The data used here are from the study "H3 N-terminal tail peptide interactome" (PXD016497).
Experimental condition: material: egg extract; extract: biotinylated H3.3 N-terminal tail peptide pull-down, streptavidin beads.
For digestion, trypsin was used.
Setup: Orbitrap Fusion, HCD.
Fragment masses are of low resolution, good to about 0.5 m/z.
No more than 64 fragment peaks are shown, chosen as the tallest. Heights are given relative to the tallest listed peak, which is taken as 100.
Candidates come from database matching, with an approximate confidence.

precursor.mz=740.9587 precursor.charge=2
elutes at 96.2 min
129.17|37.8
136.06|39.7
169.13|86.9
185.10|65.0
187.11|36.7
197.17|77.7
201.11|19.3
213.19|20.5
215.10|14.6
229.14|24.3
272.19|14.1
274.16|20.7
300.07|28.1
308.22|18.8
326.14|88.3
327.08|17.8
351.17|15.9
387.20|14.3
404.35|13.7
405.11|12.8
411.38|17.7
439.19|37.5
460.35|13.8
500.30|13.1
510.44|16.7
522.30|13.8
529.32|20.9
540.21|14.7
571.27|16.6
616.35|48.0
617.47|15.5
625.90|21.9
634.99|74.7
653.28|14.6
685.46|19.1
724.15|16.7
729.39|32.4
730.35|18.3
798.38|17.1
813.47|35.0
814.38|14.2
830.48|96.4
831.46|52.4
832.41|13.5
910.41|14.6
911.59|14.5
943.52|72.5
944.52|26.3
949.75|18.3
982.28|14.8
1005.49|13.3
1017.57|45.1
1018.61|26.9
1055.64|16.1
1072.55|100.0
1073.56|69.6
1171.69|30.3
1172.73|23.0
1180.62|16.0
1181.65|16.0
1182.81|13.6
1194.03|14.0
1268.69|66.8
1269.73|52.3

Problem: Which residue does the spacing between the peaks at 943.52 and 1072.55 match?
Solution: The gap is 129.03, which matches glutamate (E), residue mass 129.04.

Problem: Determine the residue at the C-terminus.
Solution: R = arginine.

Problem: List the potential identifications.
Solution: IVPVEITISLLQR
Reliability: confident, 99%

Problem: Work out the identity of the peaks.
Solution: 185.10: a2 | 213.19: b2 | 529.32: y4 | 616.35: y5 | 617.47: y5 M+1 | 634.99: y11²⁺ | 729.39: y6 | 730.35: y6 M+1 | 830.48: y7 | 831.46: y7 M+1 | 943.52: y8 | 944.52: y8 M+1 | 1072.55: y9 | 1073.56: y9 M+1 | 1171.69: y10 | 1172.73: y10 M+1 | 1268.69: y11 | 1269.73: y11 M+1

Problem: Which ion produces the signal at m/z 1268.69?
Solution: What appears at m/z 1268.69 is y11, namely the last 11 residues (PVEITISLLQR), charge 1+.

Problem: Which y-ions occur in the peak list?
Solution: y4, y5, y6, y7, y8, y9, y10 and y11.